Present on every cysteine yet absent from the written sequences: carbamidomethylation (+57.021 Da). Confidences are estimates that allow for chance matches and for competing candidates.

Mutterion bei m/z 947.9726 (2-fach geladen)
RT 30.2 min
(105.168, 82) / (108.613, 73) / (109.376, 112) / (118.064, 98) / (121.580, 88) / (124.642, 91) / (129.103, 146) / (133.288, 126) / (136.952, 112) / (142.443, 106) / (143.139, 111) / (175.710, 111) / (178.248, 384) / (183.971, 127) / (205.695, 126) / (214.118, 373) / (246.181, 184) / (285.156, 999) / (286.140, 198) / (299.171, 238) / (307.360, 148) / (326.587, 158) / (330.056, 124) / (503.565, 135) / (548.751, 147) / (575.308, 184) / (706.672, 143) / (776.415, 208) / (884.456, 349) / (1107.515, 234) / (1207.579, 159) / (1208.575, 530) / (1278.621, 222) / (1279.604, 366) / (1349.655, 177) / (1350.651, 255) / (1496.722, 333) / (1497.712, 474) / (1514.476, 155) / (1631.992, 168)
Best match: VNAIFAATSEDGTKN[+0.9840]EVK - fairly high
Calculated monoisotopic mass: 1893.9320 Da
Matched intensity: 47%
Bonds covered: 9 of 17
From protein: DNA topoisomerase 1 (topA, A0A2D3L6X6)
Protein positions: 211-228
Measured neutral mass: 1893.931 Da
Residues whose order the peaks leave open: V1-N2, S9-D11, G12-E16, V17-K18
Explained peaks:
- y2, 246.181
- y7, 776.415
- y10, 1107.515
- y11, 1208.575
- y12, 1279.604
- y13, 1350.651
- y14, 1497.712
- b2, 214.118
- b3, 285.156
- y1-H2O, 129.103
- internal-NAI, 299.171

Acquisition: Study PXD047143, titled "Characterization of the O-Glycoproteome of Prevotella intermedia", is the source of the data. Source species: Prevotella intermedia ATCC 25611 = DSM 20706. The sample: strain: ATCC 25611. Digestion was done with trypsin. Data acquired on Orbitrap Fusion Lumos.